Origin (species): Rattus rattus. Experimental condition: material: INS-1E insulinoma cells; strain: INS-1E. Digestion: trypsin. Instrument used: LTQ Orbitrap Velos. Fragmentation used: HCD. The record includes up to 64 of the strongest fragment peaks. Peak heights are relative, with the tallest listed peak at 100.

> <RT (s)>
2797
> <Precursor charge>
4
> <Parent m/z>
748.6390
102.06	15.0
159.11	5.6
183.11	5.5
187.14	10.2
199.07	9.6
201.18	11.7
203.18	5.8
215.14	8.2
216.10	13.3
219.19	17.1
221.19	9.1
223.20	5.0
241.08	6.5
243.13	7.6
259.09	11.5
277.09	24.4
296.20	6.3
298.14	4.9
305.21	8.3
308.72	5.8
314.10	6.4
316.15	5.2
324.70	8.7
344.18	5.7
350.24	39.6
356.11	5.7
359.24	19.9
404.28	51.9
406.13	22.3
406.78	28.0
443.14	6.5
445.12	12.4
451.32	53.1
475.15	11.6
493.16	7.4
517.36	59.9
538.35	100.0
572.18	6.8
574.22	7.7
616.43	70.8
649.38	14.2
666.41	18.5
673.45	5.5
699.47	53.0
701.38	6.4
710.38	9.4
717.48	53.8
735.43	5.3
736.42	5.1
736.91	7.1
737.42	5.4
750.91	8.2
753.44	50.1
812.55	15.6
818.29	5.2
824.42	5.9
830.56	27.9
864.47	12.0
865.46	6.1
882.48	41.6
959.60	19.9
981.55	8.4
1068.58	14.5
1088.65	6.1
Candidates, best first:
1. [+304.2054]-VLVTIEEDDTVM[+15.9949]EESVESQSK[+304.2054] (fairly confident)
Mods: an iTRAQ 8-plex tag on the N-terminus, oxidation on M12 and an iTRAQ 8-plex tag on K21 | Chemical formula: C112[13C]14H211N29[15N]2O49S | Precursor mass error: +5.5 ppm | Explained intensity: 75% | Bonds covered: 14 of 20 | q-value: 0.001 | Source protein: N-acetylneuraminic acid synthase (Sialic acid synthase) (Predicted), isoform CRA_b (Nans_predicted, A6IJC3) | Location: 263-283
Labelled peaks: 451.32 [y1], 538.35 [y2], 666.41 [y3], 753.44 [y4], 882.48 [y5], 981.55 [y6], 1068.58 [y7], 404.28 [b1], 517.36 [b2], 616.43 [b3], 717.48 [b4], 830.56 [b5], 959.60 [b6], 1088.65 [b7], 649.38 [y3-NH3], 324.70 [y3-H2O^2], 735.43 [y4-H2O], 736.42 [y4-NH3], 864.47 [y5-H2O], 865.46 [y5-NH3], 699.47 [b4-H2O], 812.55 [b5-H2O], 187.14 [int(TI-CO)], 215.14 [int(TI)], 216.10 [int(SQ)], 241.08 [int(EE-H2O)], 243.13 [int(IE)], 259.09 [int(EE)], 277.09 [int(M[+15.9949]E)], 298.14 [int(DTV-H2O)], 316.15 [int(DTV)], 344.18 [int(TIE)], 406.13 [int(M[+15.9949]EE)], 493.16 [int(M[+15.9949]EES)], 102.06 [imm. E], 305.21 [whole tag]